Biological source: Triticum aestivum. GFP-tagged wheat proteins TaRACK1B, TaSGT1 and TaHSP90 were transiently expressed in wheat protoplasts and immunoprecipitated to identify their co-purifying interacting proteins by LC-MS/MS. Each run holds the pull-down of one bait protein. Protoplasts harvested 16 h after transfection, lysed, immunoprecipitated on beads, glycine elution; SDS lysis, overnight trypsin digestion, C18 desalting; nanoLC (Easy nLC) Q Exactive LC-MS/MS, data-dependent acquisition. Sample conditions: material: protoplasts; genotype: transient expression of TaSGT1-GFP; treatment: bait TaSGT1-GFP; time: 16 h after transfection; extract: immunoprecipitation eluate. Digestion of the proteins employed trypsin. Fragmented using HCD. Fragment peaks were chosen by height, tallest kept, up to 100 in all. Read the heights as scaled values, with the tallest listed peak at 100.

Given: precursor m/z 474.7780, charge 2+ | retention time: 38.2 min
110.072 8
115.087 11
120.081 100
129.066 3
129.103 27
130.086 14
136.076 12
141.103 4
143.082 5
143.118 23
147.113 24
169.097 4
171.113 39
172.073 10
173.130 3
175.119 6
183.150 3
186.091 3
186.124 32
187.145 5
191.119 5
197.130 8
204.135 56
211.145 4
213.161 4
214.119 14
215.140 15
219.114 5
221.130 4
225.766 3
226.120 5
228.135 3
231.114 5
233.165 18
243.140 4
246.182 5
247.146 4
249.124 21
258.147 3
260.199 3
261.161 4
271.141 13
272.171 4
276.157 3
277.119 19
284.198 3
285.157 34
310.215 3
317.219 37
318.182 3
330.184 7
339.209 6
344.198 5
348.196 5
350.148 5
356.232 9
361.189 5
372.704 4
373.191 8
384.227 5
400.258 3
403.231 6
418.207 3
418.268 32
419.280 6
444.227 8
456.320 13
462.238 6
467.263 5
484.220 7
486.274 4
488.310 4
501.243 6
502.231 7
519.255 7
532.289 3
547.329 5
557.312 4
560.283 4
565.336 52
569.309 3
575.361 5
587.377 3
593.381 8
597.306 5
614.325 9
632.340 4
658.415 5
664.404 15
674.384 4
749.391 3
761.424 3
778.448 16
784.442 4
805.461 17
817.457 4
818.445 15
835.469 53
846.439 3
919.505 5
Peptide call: LGNVFTIGK
Probability correct: 65%
Next best: LGNVFTLGK (confidence 30%)
Mass alone cannot separate the I and L versions.
Ion assignments (first sequence): 120.081 (immonium F) | 204.135 (y2) | 835.469 (y8) | 565.336 (y5) | 171.113 (b2) | 317.219 (y3) | 285.157 (b3) | 418.268 (y4) | 186.124 (y2-H2O) | 129.103 (y1-H2O) | 147.113 (y1) | 143.118 (a2) | 249.124 (int. FT) | 778.448 (y7) | 664.404 (y6) | 818.445 (y8-NH3) | 215.140 (int. TI) | 130.086 (y1-NH3) | 214.119 (int. NV) | 271.141 (int. GNV) | 172.073 (int. GN) | 356.232 (a4) | 197.130 (int. TI-H2O) | 462.238 (int. NVFT) | 231.114 (int. FT-H2O) | 547.329 (y5-H2O) | 187.145 (int. TI-CO) | 361.189 (int. NVF) | 384.227 (b4) | 247.146 (int. VF) | 632.340 (b6) | 221.130 (int. FT-CO) | 784.442 (b8-H2O) | 817.457 (y8-H2O) | 761.424 (y7-NH3) | 418.207 (int. GNVF) | 400.258 (y4-H2O)